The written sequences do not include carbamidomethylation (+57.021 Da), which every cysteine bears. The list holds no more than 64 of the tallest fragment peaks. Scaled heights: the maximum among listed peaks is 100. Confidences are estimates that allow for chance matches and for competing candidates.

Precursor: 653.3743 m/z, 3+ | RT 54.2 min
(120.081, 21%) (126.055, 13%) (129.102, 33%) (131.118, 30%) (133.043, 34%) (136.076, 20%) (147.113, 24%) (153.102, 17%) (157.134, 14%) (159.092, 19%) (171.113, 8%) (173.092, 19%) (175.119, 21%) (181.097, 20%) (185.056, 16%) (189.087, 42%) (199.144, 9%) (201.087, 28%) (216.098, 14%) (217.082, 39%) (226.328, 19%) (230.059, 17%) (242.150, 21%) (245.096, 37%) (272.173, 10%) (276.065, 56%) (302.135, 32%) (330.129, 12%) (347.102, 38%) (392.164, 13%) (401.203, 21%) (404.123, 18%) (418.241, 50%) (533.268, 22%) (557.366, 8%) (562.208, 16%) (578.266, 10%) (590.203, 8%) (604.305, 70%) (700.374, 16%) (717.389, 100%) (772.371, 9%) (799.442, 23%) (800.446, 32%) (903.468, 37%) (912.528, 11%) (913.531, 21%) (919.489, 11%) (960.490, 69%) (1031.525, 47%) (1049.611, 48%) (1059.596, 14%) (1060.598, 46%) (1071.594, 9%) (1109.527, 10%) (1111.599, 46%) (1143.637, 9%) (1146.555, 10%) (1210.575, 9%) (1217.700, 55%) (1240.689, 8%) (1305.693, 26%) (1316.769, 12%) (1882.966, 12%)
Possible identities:
#1 LQSDVVVPAPQSHQVLIK: 90%
Modified residues: none
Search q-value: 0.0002
Species: Rattus norvegicus
Order taken from the database: L1-Q2, S3-V6, P8-A9, P10-I17
Peak labels:
| m/z | ion |
|---|---|
| 147.113 | y1 |
| 1049.611 | y9 |
| 1217.700 | y11 |
| 1316.769 | y12 |
| 242.150 | b2 |
| 129.102 | y1-H2O |
Likely interfering peptide: PM[Oxidation]FIVNTNVPR (2+, m/z 652.35): y1 175.119, b2 245.096, y2 272.173, b3 392.164, y6 700.374, y7 799.442, y8 912.528, y9 1059.596

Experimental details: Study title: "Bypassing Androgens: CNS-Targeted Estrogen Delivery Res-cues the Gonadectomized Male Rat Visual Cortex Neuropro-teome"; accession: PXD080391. The sample material stems from Rattus norvegicus. Sample details: strain: Brown Norway; material: visual cortex. The digesting enzyme was trypsin. MS instrument: Orbitrap Exploris 480.